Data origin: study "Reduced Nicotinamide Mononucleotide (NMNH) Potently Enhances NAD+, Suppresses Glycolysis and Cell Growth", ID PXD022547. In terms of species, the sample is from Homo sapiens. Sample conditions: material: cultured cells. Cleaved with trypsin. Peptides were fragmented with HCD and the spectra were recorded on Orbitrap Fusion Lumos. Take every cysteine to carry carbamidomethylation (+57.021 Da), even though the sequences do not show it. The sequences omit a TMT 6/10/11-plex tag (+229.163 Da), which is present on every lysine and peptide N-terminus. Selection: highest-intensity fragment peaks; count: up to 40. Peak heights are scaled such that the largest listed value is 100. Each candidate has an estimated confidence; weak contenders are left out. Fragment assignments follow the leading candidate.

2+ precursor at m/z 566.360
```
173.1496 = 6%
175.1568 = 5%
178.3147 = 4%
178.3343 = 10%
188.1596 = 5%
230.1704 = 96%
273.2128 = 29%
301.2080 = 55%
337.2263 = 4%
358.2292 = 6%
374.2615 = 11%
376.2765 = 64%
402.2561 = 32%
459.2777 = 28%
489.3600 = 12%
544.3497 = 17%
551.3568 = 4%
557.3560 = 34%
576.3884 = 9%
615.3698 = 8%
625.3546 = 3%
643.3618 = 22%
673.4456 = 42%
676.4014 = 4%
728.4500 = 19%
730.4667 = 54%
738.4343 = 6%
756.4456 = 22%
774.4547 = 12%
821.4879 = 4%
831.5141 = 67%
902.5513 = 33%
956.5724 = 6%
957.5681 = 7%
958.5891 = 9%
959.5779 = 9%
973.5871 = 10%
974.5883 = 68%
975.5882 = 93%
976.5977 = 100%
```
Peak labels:
* 376.2765 = y(1) +K
* 489.3600 = y(2) +I
* 576.3884 = y(3) +S
* 673.4456 = y(4) +P
* 337.2263 = y(4)(2+)
* 730.4667 = y(5) +G
* 831.5141 = y(6) +T
* 301.2080 = b(1) +A
* 402.2561 = b(2) +T
* 459.2777 = b(3) +G
* 643.3618 = b(5) +PS
* 756.4456 = b(6) +I
* 625.3546 = b(5)-H2O
* 738.4343 = b(6)-H2O
* 273.2128 = a(1)
* 374.2615 = a(2)
* 615.3698 = a(5)
* 728.4500 = a(6)
* 557.3560 = p-H2O(2+)
* 230.1704 = whole tag
Peptide matches:
* ATGPSIK (firm)
Modified residues: only the fixed ones; Formula: C45[13C]8H92N10[15N]2O14; Share of listed intensity explained: 60%; From protein: Small ribosomal subunit protein RACK1 (RACK1, P63244); Protein positions: 251-257; Taxon: Homo sapiens; Precursor neutral mass: 1130.705 Da